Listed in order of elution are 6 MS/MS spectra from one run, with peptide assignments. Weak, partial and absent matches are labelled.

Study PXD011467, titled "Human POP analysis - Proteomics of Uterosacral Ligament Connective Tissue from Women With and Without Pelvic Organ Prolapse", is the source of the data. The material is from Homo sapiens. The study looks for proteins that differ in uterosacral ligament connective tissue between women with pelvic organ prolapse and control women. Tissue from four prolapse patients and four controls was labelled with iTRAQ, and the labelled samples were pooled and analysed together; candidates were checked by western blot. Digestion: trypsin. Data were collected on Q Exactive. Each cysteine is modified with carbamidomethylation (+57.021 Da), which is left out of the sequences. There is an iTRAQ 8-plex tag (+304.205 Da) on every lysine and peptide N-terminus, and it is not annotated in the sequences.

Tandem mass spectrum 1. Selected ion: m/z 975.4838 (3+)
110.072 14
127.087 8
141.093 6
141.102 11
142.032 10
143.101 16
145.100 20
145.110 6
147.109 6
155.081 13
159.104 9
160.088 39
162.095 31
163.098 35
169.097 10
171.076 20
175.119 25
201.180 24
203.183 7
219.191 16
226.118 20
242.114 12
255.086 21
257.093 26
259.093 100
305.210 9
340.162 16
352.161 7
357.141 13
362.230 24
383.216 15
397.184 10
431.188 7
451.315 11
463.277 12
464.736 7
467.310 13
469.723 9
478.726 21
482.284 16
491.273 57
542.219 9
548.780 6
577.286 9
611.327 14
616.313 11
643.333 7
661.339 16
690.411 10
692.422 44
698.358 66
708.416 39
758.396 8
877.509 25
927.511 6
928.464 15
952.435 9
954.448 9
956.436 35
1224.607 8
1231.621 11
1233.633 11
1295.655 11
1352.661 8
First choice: no reliable match
Neutral mass: 2923.430 Da

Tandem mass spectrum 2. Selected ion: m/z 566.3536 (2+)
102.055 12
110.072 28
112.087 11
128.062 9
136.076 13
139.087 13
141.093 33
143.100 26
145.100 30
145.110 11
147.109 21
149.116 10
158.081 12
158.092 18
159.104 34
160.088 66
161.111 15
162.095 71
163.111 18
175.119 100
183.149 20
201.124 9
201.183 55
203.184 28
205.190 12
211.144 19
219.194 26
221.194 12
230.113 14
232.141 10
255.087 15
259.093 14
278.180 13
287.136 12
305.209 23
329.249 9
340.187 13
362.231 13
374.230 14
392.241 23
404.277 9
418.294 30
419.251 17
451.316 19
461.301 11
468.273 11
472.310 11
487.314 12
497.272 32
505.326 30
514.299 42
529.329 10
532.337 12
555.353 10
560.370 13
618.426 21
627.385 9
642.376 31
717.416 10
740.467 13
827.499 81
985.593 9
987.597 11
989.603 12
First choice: SLIPLER, probability 0.50
Neutral mass: 1130.693 Da
Peaks accounted for: 175.12 -> y_1, 514.30 -> y_4, 497.27 -> y_4-17, 505.33 -> b_2, 392.24 -> b_1, 158.09 -> y_1-17, 740.47 -> y_6, 340.19 -> int PLE, 287.14 -> y_2-17, 102.06 -> imm(E), 487.31 -> b_2-18, 112.09 -> imm(R-17), 627.39 -> y_5

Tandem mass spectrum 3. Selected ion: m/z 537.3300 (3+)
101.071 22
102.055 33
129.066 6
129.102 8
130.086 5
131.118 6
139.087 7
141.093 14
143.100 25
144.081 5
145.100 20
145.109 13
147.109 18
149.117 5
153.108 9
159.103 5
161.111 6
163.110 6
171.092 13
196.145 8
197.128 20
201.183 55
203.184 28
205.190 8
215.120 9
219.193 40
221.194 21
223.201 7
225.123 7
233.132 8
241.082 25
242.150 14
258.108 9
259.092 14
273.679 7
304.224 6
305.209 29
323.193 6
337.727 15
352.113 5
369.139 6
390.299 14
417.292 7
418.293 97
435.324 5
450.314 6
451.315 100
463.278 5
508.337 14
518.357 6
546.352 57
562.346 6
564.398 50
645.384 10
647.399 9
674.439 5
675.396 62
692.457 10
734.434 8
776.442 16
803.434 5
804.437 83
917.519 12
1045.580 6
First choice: LQEEIQLK picked at isotope +1, probability 0.90
Modifications: only the fixed ones | Neutral mass: 1608.968 Da (M+1 peak)
Peaks accounted for: 451.32 -> y_1, 418.29 -> b_1, 804.44 -> b_4, 675.40 -> b_3, 546.35 -> b_2, 564.40 -> y_2, 102.06 -> imm(E), 305.21 -> cleaved tag, 241.08 -> int EE-18, 101.07 -> imm(Q), 776.44 -> a_4, 259.09 -> int EE, 242.15 -> int IQ, 390.30 -> a_1, 917.52 -> b_5, 692.46 -> y_3, 647.40 -> a_3, 258.11 -> int QE, 518.36 -> a_2, 1045.58 -> b_6

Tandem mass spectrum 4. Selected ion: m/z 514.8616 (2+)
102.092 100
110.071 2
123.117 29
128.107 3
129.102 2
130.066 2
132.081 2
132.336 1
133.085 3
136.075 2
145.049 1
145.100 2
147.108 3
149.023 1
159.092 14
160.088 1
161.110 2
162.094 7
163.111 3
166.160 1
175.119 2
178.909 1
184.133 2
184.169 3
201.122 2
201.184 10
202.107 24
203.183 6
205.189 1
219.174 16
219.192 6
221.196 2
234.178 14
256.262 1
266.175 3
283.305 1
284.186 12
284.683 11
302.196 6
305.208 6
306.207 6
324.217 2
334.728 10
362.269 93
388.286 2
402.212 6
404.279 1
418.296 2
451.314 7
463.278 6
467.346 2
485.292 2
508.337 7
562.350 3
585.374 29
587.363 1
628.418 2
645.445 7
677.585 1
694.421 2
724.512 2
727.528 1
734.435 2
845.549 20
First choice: no peptide assigned
Neutral mass: 1027.709 Da

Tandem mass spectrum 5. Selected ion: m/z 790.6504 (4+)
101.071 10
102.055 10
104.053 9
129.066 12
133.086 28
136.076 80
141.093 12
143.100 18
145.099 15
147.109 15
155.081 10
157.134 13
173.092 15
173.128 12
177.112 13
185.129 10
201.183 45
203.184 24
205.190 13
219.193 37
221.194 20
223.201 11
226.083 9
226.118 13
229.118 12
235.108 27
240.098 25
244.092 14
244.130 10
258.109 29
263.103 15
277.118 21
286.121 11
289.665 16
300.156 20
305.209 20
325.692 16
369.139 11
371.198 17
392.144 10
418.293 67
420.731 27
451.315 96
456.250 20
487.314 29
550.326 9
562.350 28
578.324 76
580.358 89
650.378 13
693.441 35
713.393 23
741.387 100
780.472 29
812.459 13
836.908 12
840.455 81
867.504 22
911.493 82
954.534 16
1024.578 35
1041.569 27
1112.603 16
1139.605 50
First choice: unknown
Neutral mass: 3158.572 Da
Several fragments fit a peptide of similar m/z: LCYVALDFEQEMATAASSSSLEK, 4+, precursor 790.40. Ions: 451.32 -> y_1, 578.32 -> b_2, 580.36 -> y_2, 693.44 -> y_3, 741.39 -> b_3, 780.47 -> y_4, 840.46 -> b_4, 867.50 -> y_5, 911.49 -> b_5, 954.53 -> y_6, 1024.58 -> b_6, 1041.57 -> y_7, 1112.60 -> y_8, 1139.61 -> b_7

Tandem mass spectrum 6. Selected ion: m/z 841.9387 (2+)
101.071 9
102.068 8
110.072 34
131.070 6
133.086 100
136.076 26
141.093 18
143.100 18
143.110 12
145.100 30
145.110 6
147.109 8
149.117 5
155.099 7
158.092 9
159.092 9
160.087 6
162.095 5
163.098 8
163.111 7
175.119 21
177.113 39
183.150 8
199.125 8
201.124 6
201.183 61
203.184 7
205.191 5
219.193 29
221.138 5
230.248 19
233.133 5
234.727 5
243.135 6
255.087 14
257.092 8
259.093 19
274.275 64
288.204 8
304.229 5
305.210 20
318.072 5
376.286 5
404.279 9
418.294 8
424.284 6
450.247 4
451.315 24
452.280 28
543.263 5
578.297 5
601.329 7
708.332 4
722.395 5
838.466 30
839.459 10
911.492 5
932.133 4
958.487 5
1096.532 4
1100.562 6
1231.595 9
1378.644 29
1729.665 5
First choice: FMFDLFQQFR, probability 0.85
Modifications: only the fixed ones | Precursor error: +2.1 ppm | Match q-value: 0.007 | Neutral mass: 1681.863 Da
Peaks accounted for: 838.47 -> y_6, 452.28 -> b_1, 175.12 -> y_1, 1231.60 -> y_9, 101.07 -> imm(Q), 158.09 -> y_1-17, 1100.56 -> y_8, 424.28 -> a_1, 578.30 -> y_4, 958.49 -> b_5, 450.25 -> y_3